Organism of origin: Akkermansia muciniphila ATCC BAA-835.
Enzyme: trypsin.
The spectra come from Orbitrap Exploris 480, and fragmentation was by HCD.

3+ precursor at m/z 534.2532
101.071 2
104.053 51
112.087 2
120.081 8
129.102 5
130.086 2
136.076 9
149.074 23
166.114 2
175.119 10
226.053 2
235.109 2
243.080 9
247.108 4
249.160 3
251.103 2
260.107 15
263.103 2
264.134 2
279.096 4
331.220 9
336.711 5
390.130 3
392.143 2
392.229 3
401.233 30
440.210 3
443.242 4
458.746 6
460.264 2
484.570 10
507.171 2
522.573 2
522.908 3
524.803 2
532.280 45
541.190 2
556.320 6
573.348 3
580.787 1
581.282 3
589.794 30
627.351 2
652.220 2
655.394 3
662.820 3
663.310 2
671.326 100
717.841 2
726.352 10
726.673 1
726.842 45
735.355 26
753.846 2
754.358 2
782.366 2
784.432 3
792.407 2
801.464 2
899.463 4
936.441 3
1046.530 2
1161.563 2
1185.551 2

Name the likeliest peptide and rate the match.
MQYDFDEVIERR (very high, 99%)

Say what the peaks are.
immonium Q at 101.071; immonium M at 104.053; immonium R-NH3 at 112.087; immonium F at 120.081; immonium Y at 136.076; y2++ at 166.114; y1 at 175.119; internal DF-CO at 235.109; b2-NH3 at 243.080; internal YD-CO at 251.103; b2 at 260.107; internal DF at 263.103; internal YD at 279.096; y2 at 331.220; y5++ at 336.711; internal FDE at 392.143; y6-H2O++ at 392.229; y6++ at 401.233; y7++ at 458.746; y3 at 460.264; internal DFDE at 507.171; y8++ at 532.280; internal YDFD at 541.190; y4-NH3 at 556.320; y4 at 573.348; y9-H2O++ at 580.787; y9-NH3++ at 581.282; y9++ at 589.794; y5-NH3 at 655.394; y10++ at 671.326; y11-H2O++ at 726.352; y11-NH3++ at 726.842; y11++ at 735.355; y6-NH3 at 784.432; y6 at 801.464; y7-NH3 at 899.463; y8-NH3 at 1046.530; y9-NH3 at 1161.563

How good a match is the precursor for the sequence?
+1.6 ppm, based on a calculated m/z of 534.2523.

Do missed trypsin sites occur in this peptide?
missed=1; after R11.